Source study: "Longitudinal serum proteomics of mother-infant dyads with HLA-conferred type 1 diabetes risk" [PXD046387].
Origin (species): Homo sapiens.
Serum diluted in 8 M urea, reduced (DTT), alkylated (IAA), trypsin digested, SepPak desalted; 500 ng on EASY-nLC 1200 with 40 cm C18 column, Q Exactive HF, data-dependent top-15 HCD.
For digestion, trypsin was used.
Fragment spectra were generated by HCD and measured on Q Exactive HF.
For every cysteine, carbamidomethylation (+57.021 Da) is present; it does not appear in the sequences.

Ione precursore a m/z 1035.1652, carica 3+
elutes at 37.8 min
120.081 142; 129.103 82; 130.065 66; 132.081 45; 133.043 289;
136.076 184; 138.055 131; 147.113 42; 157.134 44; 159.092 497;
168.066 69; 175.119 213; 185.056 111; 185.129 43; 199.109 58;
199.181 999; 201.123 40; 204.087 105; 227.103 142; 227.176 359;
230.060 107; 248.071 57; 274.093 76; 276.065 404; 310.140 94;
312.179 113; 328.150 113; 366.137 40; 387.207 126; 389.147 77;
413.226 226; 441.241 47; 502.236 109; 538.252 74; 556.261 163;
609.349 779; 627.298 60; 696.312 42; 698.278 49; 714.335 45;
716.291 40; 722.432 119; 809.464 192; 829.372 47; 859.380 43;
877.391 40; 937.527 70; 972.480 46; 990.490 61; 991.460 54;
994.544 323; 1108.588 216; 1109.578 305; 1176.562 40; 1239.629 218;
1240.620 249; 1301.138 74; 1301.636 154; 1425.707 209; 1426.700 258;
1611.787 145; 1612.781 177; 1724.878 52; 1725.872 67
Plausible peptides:
1) LICDPETLDASYLWWMNGQSLPVTHR selected as M+1: 0.85
Modifications: only the fixed ones
Chemical formula: C139H208N36O41S2
Theoretical neutral mass: 3101.4739 Da
Matched intensity: 77%
Cleavages seen: 17 of 25
Protein's organism: Homo sapiens
Order taken from the database: P5-T7, L8-Y12, P22-V23
Interpreted peaks: 133.04 -> immonium C(cam); 136.08 -> immonium Y; 159.09 -> immonium W; 175.12 -> y1; 199.11 -> PE-CO internal; 199.18 -> a2; 201.12 -> SL internal; 227.10 -> PE internal; 227.18 -> b2; 248.07 -> CD-CO internal; 276.07 -> CD internal; 310.14 -> PET-H2O internal; 312.18 -> y2; 328.15 -> PET internal; 387.21 -> b3; 389.15 -> ICD internal; 413.23 -> y3; 502.24 -> b4; 556.26 -> PETLD internal; 609.35 -> y5; 627.30 -> PETLDA internal; 722.43 -> y6; 809.46 -> y7; 829.37 -> b7; 937.53 -> y8; 994.54 -> y9; 1108.59 -> y10; 1239.63 -> y11; 1301.14 -> y22^2; 1301.64 -> y22^2+i; 1425.71 -> y12; 1426.70 -> y12+i; 1611.79 -> y13; 1612.78 -> y13+i; 1724.88 -> y14; 1725.87 -> y14+i